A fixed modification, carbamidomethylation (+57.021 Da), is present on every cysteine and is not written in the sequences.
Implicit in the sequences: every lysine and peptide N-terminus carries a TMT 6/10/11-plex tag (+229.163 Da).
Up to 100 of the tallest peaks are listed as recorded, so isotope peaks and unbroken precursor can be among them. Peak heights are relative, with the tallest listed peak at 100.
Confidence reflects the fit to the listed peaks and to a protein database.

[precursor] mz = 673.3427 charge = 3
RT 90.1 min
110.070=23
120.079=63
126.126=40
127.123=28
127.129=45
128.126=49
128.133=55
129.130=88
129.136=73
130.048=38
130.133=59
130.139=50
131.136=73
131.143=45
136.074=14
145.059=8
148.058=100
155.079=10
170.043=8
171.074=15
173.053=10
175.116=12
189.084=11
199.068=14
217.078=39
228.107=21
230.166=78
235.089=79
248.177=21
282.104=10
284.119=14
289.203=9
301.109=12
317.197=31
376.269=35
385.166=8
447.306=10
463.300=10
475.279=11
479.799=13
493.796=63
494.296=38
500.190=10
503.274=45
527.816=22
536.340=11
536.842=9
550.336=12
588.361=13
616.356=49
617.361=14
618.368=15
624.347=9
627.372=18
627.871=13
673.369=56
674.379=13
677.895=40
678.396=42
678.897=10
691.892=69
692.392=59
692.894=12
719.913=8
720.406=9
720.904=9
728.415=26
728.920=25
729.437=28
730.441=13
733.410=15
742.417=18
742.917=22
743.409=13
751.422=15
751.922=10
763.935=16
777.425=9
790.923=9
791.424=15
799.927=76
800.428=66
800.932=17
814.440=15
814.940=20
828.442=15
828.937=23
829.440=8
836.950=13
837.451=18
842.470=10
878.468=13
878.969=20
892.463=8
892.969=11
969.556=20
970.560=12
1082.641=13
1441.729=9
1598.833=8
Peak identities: {"148.058": "y1 +E", "235.089": "y2 +S", "317.197": "b1 +S", "503.274": "b2 +W", "616.356": "b3 +I", "729.437": "b4 +L", "493.796": "b6^2 +TR", "550.336": "b7^2 +L", "627.372": "b9^2 +PG", "691.892": "b10^2 +E", "742.417": "b11^2 +T", "799.927": "b12^2 +D", "828.442": "b13^2 +G", "892.463": "b14^2 +Q", "130.048": "y1-H2O", "217.078": "y2-H2O", "969.556": "b6-NH3", "1082.641": "b7-NH3", "618.368": "b9-H2O^2", "733.410": "b11-H2O^2", "790.923": "b12-H2O^2", "289.203": "a1", "475.279": "a2", "588.361": "a3", "145.059": "internal DG-CO", "155.079": "internal PG", "173.053": "internal DG", "284.119": "internal PGE", "301.109": "internal DGQ", "385.166": "internal PGET", "500.190": "internal PGETD", "230.166": "intact tag", "126.126": "tag reporter", "127.123": "tag reporter", "127.129": "tag reporter", "128.126": "tag reporter", "128.133": "tag reporter", "129.130": "tag reporter", "129.136": "tag reporter", "130.133": "tag reporter", "130.139": "tag reporter", "131.136": "tag reporter", "131.143": "tag reporter", "494.296": "b6^2 M+1", "617.361": "b3 M+1", "627.871": "b9^2 M+1", "692.392": "b10^2 M+1", "692.894": "b10^2 M+2", "730.441": "b4 M+1", "742.917": "b11^2 M+1", "791.424": "b12-H2O^2 M+1", "800.428": "b12^2 M+1", "800.932": "b12^2 M+2", "828.937": "b13^2 M+1", "829.440": "b13^2 M+2", "892.969": "b14^2 M+1", "970.560": "b6-NH3 M+1"}
Matches:
1. SWILTRLPGETDGQSE, probability 99%
PTMs: only the fixed ones
Error: -12.7 ppm
Intensity explained: 71%
Bond coverage: 13 of 15
Species: Mus musculus
Precursor neutral mass: 2017.006 Da

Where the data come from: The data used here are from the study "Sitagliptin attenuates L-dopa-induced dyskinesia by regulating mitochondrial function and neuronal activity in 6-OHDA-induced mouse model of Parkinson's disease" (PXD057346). The sample analysed here came from Mus musculus. Sample conditions: run type: fraction series; material: striatum; mixed conditions: vehicle + L-dopa and sitagliptin + L-dopa; fraction: fraction 07. Proteolysis: trypsin. Spectra were recorded on Orbitrap Exploris 240 using HCD fragmentation.